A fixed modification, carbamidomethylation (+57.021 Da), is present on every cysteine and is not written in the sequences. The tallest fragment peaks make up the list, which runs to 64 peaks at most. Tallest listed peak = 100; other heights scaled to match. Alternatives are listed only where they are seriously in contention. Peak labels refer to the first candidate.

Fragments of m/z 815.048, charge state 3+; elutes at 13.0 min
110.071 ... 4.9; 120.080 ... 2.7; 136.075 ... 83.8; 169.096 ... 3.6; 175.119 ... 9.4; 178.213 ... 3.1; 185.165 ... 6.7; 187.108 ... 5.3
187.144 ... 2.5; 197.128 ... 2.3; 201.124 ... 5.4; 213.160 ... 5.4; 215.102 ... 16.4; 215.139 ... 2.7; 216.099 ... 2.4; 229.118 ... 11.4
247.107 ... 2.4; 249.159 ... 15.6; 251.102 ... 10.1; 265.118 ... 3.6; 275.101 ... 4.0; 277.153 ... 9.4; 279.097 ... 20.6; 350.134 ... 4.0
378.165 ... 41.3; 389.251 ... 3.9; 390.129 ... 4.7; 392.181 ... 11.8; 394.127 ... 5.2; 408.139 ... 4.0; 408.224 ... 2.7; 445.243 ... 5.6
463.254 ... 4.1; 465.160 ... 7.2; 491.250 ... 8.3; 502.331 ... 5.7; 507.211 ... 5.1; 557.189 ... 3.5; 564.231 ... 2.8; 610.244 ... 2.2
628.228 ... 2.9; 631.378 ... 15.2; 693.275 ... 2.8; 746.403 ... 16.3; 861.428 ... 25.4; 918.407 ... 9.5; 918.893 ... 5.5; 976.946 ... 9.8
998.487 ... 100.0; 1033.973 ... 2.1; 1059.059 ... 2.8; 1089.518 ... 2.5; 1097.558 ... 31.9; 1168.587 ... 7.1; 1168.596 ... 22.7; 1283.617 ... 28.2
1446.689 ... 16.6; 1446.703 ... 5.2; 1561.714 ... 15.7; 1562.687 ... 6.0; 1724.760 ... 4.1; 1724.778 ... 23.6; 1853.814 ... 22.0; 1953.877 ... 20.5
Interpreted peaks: [(998.487, "y8"), (136.075, "Y immonium"), (378.165, "b3"), (1097.558, "y9"), (1283.617, "y11"), (861.428, "y7"), (1724.778, "y14"), (1168.596, "y10"), (1853.814, "y15"), (279.097, "internal DY"), (1446.689, "y12"), (215.102, "b2"), (746.403, "y6"), (1561.714, "y13"), (249.159, "internal YI-CO"), (631.378, "y5"), (392.181, "internal DYI"), (229.118, "internal VE"), (251.102, "internal DY-CO"), (976.946, "y16++"), (918.407, "y15-H2O++"), (277.153, "internal YI"), (175.119, "y1"), (491.250, "b4"), (465.160, "internal DYDA"), (185.165, "internal IV-CO"), (502.331, "y4"), (918.893, "y15-NH3++"), (213.160, "internal IV"), (201.124, "internal VE-CO"), (187.108, "a2"), (394.127, "internal DYD"), (507.211, "internal VEYD"), (110.071, "H immonium"), (390.129, "internal EYD-H2O"), (463.254, "a4"), (408.139, "internal EYD"), (350.134, "internal YDA"), (389.251, "y3"), (557.189, "internal YDYD"), (215.139, "internal LT"), (187.144, "internal LT-CO"), (197.128, "internal LT-H2O")]
Possible identities:
1) VDYIVEYDYDAVHDDELTIR - 0.99
Modifications: none
Formula: C109H159N25O39
Share of listed intensity explained: 88%
Bonds covered: 17 of 19

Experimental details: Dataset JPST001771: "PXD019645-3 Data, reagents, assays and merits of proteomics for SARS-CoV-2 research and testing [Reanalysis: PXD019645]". Conditions of this sample: material: cells. Digested with trypsin. The spectra were recorded on Orbitrap Fusion Lumos.